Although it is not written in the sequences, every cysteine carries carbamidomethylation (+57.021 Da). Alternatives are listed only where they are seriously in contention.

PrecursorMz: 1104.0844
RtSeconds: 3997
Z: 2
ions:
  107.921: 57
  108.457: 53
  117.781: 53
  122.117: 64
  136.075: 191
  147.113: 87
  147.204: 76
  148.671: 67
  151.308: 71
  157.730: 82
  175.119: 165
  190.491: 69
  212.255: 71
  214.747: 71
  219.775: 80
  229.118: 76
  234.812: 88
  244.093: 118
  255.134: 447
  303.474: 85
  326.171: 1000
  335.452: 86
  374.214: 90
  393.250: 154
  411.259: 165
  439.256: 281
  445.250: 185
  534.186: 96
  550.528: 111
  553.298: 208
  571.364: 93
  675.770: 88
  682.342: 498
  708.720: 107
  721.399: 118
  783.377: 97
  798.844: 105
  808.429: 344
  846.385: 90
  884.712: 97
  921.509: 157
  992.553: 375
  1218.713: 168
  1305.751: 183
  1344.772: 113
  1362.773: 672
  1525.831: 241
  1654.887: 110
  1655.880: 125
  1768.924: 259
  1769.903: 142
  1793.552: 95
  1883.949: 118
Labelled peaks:
175.119 y1+
374.214 y3+
445.250 y4+
721.399 y6+
808.429 y7+
921.509 y8+
992.553 y9+
1218.713 y11+
1305.751 y12+
1362.773 y13+
1525.831 y14+
1654.887 y15+
1768.924 y16+
255.134 b2+
326.171 b3+
439.256 b4+
553.298 b5+
682.342 b6+
1344.772 y13-H2O+
411.259 a4+
244.093 NE internal
136.075 imm. Y
1655.880 y15+ isotope
Interpretation: (+26.02)-LDAINEYGSILALSYIAAQR
Estimated confidence: 0.90
Theoretical neutral mass: 2206.1634 Da
Mass error: -4.1 ppm
Share of listed intensity explained: 70%
Residues the ladder does not order: L1-D2, Y15-I16, A18-Q19

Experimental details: The sample was sourced from Prevotella intermedia ATCC 25611 = DSM 20706. Sample conditions: strain: ATCC 25611; medium: brain-heart infusion and tryptic soy broth with hemin, vitamin K and cysteine; time: 24 h growth. Proteolysis was carried out with trypsin. Note that the instrument was Orbitrap Fusion Lumos.